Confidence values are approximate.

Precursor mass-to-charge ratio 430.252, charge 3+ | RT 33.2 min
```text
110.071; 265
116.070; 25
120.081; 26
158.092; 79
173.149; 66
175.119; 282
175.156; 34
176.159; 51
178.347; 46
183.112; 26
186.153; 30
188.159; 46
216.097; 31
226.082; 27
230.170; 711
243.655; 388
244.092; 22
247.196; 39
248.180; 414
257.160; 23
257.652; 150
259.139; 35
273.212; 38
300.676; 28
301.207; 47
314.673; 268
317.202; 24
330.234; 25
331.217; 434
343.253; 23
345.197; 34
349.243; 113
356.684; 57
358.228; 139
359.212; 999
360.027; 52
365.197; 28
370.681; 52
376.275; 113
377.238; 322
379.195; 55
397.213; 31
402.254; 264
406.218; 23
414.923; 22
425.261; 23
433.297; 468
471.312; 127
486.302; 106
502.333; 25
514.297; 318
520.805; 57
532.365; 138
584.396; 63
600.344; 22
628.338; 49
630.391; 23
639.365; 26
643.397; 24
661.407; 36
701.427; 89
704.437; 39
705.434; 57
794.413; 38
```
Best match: [TMT6plex]-FHNEVGK[TMT6plex]
Assignment confidence: 99%
Lower-ranked matches: none in contention
Theoretical neutral mass: 1287.7341 Da; Cleavages seen: 6 of 6; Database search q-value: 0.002; From protein: ADP-ribosylation factor-binding protein GGA3 (GGA3, Q9NZ52); Location: 80-86; Species: Homo sapiens; Neutral mass: 1287.734 Da; Residues whose order the peaks leave open: none
Fragment annotation: {"whole tag": 230.17, "y2": 433.30, "b1": 377.24, "b2": 514.30, "b3^2": 314.67, "imm. H": 110.07, "b2^2": 257.65, "y3": 532.37, "a1": 349.24, "y1": 376.28, "a2": 486.30, "b4^2": 379.20, "b4-17^2": 370.68, "b3": 628.34, "y4": 661.41, "imm. F": 120.08, "y4-18": 643.40, "a3": 600.34}

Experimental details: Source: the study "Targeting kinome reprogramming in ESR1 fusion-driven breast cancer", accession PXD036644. Species in the dataset: Homo sapiens and Mus musculus. Digestion of the proteins employed trypsin. The mass spectrometer used was LTQ Orbitrap, with HCD as the fragmentation method.